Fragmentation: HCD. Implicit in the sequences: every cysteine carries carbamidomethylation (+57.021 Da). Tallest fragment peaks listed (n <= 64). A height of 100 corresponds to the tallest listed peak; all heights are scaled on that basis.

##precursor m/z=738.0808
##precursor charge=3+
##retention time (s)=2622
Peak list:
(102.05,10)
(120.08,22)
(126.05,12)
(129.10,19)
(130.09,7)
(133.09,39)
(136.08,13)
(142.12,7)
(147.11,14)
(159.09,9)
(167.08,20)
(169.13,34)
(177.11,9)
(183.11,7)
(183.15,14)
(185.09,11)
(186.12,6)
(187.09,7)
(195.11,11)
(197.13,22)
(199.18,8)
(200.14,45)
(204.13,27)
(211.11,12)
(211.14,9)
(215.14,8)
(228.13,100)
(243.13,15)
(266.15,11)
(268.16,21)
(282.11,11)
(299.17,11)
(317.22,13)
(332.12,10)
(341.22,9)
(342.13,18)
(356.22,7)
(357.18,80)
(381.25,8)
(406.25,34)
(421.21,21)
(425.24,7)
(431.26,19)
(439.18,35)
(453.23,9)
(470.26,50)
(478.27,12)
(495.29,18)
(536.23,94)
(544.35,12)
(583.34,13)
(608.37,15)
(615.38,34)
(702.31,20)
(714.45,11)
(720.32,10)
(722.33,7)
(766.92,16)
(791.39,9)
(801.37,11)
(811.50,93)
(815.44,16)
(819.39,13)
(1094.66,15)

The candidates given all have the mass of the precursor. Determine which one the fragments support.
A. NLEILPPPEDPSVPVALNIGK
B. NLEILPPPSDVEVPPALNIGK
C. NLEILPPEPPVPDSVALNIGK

Best fit: A

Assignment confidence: confident
Fragment matches: 102.05 imm. E | 129.10 y1-H2O+ | 130.09 y1-NH3+ | 147.11 y1+ | 167.08 internal-PS-H2O | 169.13 internal-VP-CO | 183.15 internal-LP-CO | 185.09 internal-PS | 186.12 y2-H2O+ | 195.11 internal-PP | 197.13 internal-VP | 200.14 a2+ | 204.13 y2+ | 211.11 b2-NH3+ | 211.14 internal-LP | 215.14 internal-LE-CO | 228.13 b2+ | 243.13 internal-LE | 268.16 internal-PVA | 299.17 internal-ALN | 317.22 y3+ | 341.22 internal-LNI | 342.13 internal-PED | 356.22 internal-LEI | 357.18 b3+ | 381.25 internal-PVAL | 406.25 y8++ | 421.21 internal-PPPE | 431.26 y4+ | 439.18 internal-PPED | 453.23 b4-NH3+ | 470.26 b4+ | 495.29 internal-PVALN | 536.23 internal-PPPED | 544.35 y5+ | 583.34 b5+ | 608.37 internal-PVALNI | 615.38 y6+ | 714.45 y7+ | 766.92 y15++ | 811.50 y8+ | 815.44 y16++ | 1094.66 y11+